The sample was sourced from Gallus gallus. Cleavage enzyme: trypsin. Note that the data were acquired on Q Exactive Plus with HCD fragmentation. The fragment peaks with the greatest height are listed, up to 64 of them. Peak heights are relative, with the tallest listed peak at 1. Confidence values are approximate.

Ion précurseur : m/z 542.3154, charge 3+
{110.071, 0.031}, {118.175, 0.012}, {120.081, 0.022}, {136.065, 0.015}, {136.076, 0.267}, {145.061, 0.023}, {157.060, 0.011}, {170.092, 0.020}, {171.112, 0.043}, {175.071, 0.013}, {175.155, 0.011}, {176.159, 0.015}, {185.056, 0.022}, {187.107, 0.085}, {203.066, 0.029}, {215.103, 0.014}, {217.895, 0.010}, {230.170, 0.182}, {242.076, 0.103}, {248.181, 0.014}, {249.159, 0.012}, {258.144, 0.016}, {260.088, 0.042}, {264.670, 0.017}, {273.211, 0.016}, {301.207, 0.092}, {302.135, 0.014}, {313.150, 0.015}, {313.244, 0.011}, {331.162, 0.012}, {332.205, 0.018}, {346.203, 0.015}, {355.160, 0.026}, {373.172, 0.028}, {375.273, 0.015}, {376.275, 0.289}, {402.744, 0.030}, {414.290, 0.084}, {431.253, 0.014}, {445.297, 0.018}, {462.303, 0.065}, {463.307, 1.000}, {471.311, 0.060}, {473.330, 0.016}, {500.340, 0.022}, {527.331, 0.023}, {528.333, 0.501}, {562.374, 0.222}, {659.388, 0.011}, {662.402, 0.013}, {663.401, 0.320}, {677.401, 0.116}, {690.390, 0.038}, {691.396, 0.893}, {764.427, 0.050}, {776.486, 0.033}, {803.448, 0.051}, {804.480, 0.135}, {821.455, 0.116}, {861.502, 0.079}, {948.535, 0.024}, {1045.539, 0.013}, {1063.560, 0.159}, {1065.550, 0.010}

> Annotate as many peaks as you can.
  376.275 y1+
  463.307 y2+
  562.374 y3+
  677.401 y4+
  764.427 y5+
  821.455 y6+
  301.207 b1+
  414.290 b2+
  471.311 b3+
  528.333 b4+
  691.396 b5+
  804.480 b6+
  861.502 b7+
  948.535 b8+
  1063.560 b9+
  445.297 y2-H2O+
  659.388 y4-H2O+
  803.448 y6-H2O+
  273.211 a1+
  500.340 a4+
  663.401 a5+
  776.486 a6+
  145.061 internal GS
  171.112 internal LG
  175.071 internal SD-CO
  185.056 internal SD-H2O
  187.107 internal VS
  203.066 internal SD
  215.103 internal DV
  242.076 internal GSD-H2O
  258.144 internal LGS
  260.088 internal GSD
  302.135 internal SDV
  373.172 internal LGSD
  136.076 imm Y
  230.170 intact tag

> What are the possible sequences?
(tmt)-ALGGYLGSDVSK(tmt)
P(correct): 99%
Alternatives: none in contention

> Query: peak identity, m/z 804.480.
m/z: 804.480 | Ion: b6+ | Description: the first 6 residues (ALGGYL), charge 1+

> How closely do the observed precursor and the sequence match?
Theoretical m/z 542.3152; mass error +0.4 ppm.